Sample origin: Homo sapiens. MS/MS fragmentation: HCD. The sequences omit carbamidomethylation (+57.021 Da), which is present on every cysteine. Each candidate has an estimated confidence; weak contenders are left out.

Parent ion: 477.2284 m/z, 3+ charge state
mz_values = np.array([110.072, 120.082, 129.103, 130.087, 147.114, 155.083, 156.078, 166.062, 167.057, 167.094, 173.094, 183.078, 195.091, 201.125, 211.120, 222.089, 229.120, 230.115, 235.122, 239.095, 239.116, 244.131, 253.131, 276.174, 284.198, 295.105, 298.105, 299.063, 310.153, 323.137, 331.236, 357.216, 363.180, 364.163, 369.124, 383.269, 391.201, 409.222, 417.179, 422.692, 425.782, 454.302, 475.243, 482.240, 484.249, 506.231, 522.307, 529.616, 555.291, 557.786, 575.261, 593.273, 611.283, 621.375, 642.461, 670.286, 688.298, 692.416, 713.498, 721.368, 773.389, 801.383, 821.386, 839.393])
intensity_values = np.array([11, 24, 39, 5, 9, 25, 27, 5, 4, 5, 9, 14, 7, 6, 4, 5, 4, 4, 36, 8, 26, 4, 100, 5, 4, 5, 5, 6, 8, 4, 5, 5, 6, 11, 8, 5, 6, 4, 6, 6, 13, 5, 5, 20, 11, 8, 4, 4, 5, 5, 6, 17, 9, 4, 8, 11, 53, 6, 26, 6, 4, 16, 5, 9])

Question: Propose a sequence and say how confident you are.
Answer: EADFKDLETQPH, almost certain, 99%

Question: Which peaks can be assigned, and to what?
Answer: 156.078 (y1); 253.131 (y2); 482.240 (y4); 611.283 (y5); 839.393 (y7); 484.249 (y8(2+)); 557.786 (y9(2+)); 235.122 (y2-18); 363.180 (y3-18); 364.163 (y3-17); 593.273 (y5-18); 821.386 (y7-18); 475.243 (y8-18(2+)); 183.078 (b2-18); 298.105 (b3-18); 688.298 (b6-18); 801.383 (b7-18); 173.094 (a2); 201.125 (internal DL-28); 229.120 (internal DL); 230.115 (internal TQ); 244.131 (internal KD); 276.174 (internal FK); 357.216 (internal KDL); 391.201 (internal DFK); 506.231 (internal DFKD); 110.072 (imm(H)); 120.082 (imm(F))

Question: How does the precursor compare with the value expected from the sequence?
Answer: m/z calculated: 477.2247. Resulting error: +7.9 ppm.

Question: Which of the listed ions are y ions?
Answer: y1, y2, y4, y5, y7, y8 and y9.

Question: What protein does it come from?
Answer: Prolyl 3-hydroxylase 1 (P3H1, Q32P28), residues 194 to 205.